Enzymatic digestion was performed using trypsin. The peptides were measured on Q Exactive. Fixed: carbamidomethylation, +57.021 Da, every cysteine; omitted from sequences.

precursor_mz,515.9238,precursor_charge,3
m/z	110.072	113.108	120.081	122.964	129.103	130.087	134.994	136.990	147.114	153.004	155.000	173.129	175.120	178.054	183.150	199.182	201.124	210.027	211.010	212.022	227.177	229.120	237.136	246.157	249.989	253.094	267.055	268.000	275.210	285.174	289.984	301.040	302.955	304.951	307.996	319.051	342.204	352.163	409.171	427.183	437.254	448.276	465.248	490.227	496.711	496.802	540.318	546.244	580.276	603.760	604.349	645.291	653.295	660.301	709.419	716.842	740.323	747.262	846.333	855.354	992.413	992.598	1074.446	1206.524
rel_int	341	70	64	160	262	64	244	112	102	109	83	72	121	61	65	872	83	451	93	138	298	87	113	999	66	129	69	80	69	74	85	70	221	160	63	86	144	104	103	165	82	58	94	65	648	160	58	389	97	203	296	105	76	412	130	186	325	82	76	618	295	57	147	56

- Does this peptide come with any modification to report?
  None.

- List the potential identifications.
  ILLDVHDSYEDAR [very strong, 99%]

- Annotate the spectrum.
  110.072	H immonium
175.120	y1
199.182	a2
201.124	int LD-CO
227.177	b2
229.120	int LD
237.136	int VH
246.157	y2
253.094	int HD
342.204	int LLD
352.163	int DVH
465.248	int LDVH
490.227	y4
496.711	y8²⁺
546.244	y9²⁺
603.760	y10²⁺
653.295	y5
660.301	y11²⁺
716.842	y12²⁺
740.323	y6
855.354	y7
992.413	y8
1074.446	y9-NH3

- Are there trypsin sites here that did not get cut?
  No, none.

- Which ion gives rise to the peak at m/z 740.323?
  It is y6 at m/z 740.323: the last 6 residues (SYEDAR), charge 1+.